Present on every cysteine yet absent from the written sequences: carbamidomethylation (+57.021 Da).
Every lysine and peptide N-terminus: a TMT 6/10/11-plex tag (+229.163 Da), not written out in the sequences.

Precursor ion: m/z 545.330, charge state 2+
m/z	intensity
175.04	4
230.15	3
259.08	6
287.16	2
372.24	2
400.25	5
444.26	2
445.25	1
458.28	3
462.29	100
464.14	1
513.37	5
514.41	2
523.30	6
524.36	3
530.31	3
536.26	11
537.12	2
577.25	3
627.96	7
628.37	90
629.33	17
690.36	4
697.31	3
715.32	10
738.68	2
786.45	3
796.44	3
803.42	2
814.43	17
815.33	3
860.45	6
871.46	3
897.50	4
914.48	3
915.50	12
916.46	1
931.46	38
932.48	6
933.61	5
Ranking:
  GLLDSVTR [0.99]
Formula: C44[13C]4H85N12[15N]O15; Calculated mass: 1088.6393 Da; Explained intensity: 75%; From protein: L-serine dehydratase 1 (sdaA, P16095); Measured neutral mass: 1088.645 Da
Assignments: 462.29 y4; 628.37 b4; 629.33 b4 iso1; 814.43 b6; 915.50 b7; 536.26 parent-H2O(2+); 715.32 b5; 400.25 b2; 513.37 b3; 175.04 y1; 690.36 y6; 897.50 b7-H2O; 796.44 b6-H2O; 697.31 b5-H2O; 577.25 y5; 815.33 b6 iso1; 803.42 y7; 287.16 b1; 372.24 a2; 514.41 b3 iso1; 444.26 y4-H2O; 916.46 b7 iso1

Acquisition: The sample was sourced from Escherichia coli. Recorded for this sample: strain: DH5-alpha; material: cell lysate digest; medium: LB broth. The digest was prepared with trypsin. The peptide ions were fragmented by CID; the mass spectrometer was Orbitrap Fusion. The fragment scans are low resolution (about ±0.5 m/z).